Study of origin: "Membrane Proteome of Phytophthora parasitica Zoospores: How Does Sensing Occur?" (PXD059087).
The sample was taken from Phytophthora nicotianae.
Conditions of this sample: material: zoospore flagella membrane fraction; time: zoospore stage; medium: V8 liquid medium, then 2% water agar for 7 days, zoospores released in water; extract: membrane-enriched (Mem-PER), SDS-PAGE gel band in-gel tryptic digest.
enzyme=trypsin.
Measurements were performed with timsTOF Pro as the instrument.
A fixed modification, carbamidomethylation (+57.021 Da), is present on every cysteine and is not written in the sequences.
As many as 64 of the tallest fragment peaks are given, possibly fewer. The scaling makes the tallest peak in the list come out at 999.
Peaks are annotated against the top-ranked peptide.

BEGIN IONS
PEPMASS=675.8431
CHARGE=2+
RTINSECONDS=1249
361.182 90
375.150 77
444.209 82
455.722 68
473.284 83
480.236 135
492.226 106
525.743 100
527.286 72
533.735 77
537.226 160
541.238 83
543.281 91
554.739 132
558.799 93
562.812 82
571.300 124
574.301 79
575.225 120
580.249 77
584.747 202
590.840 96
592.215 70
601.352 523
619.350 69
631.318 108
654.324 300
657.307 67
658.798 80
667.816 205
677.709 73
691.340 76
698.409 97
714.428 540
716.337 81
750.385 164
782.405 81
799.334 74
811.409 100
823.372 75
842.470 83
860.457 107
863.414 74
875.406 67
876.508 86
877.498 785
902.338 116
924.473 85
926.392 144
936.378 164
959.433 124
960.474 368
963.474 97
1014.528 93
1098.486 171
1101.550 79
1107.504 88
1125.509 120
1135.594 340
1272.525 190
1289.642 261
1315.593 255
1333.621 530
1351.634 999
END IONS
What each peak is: 473.284 (y4); 601.352 (y5); 714.428 (y6); 877.498 (y7); 860.457 (y7-17); 558.799 (y9-18(2+))
Proposed peptide: TDQEYLQIANR
Reliability: 90%
Modified residues: none | Formula: C57H91N17O21 | Calculated monoisotopic mass: 1349.6575 Da | Error: +10.4 ppm | Explained intensity: 20% | Cleavages seen: 4 of 10 | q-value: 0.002 | Precursor neutral mass: 1349.672 Da | Order not shown by the fragments: T1-E4, I8-R11